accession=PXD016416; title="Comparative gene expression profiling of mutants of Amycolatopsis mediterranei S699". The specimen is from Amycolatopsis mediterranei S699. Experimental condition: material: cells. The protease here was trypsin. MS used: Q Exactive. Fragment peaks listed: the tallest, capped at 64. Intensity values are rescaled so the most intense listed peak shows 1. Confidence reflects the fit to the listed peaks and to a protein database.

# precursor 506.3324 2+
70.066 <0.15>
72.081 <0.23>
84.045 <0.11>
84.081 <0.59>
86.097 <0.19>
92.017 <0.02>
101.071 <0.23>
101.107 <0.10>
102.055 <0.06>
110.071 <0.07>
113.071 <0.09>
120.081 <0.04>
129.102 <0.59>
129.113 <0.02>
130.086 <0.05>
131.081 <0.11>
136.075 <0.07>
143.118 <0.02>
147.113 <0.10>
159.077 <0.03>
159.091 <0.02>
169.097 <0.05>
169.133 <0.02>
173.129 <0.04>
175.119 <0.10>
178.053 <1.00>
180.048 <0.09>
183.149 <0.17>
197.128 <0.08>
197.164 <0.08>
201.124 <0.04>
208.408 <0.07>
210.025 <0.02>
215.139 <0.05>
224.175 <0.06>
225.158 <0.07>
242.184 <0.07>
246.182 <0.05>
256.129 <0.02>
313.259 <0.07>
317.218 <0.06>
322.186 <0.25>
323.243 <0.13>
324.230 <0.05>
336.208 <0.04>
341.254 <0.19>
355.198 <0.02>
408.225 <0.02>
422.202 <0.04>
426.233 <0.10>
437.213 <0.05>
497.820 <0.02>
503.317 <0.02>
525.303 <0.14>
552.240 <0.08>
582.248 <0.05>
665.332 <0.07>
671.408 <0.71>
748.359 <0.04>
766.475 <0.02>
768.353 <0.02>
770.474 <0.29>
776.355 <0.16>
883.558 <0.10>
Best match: KLVPASVAVK (confidence 99%)
PTMs: none; Elemental formula: C47H86N12O12; Precursor error: +1.4 ppm; Intensity explained: 55%; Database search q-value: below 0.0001; Source protein: NADPH:quinone reductase and related Zn-dependent oxidoreductase (RAM_14320, A0A9R0NVE0); Protein's organism: Amycolatopsis mediterranei; Observed mass: 1010.650 Da
Peak annotations:
70.066 <0.15> (imm P)
72.081 <0.23> (imm V)
84.045 <0.11> (?)
84.081 <0.59> (imm K-NH3)
86.097 <0.19> (imm L/I)
92.017 <0.02> (?)
101.071 <0.23> (?)
101.107 <0.10> (a1)
102.055 <0.06> (?)
110.071 <0.07> (?)
113.071 <0.09> (?)
120.081 <0.04> (?)
129.102 <0.59> (y1-H2O)
129.113 <0.02> (?)
130.086 <0.05> (y1-NH3)
131.081 <0.11> (?)
136.075 <0.07> (?)
143.118 <0.02> (?)
147.113 <0.10> (y1)
159.077 <0.03> (?)
159.091 <0.02> (?)
169.097 <0.05> (?)
169.133 <0.02> (?)
173.129 <0.04> (?)
175.119 <0.10> (?)
178.053 <1.00> (?)
180.048 <0.09> (?)
183.149 <0.17> (?)
197.128 <0.08> (?)
197.164 <0.08> (?)
201.124 <0.04> (?)
208.408 <0.07> (?)
210.025 <0.02> (?)
215.139 <0.05> (?)
224.175 <0.06> (b2-H2O)
225.158 <0.07> (b2-NH3)
242.184 <0.07> (b2)
246.182 <0.05> (y2)
256.129 <0.02> (int(PAS))
313.259 <0.07> (a3)
317.218 <0.06> (y3)
322.186 <0.25> (?)
323.243 <0.13> (b3-H2O)
324.230 <0.05> (b3-NH3)
336.208 <0.04> (y7²⁺)
341.254 <0.19> (b3)
355.198 <0.02> (int(VPAS))
408.225 <0.02> (?)
422.202 <0.04> (?)
426.233 <0.10> (int(PASVA))
437.213 <0.05> (?)
497.820 <0.02> (precursor-NH3²⁺)
503.317 <0.02> (y5)
525.303 <0.14> (int(PASVAV))
552.240 <0.08> (?)
582.248 <0.05> (?)
665.332 <0.07> (?)
671.408 <0.71> (y7)
748.359 <0.04> (?)
766.475 <0.02> (b8)
768.353 <0.02> (?)
770.474 <0.29> (y8)
776.355 <0.16> (?)
883.558 <0.10> (y9)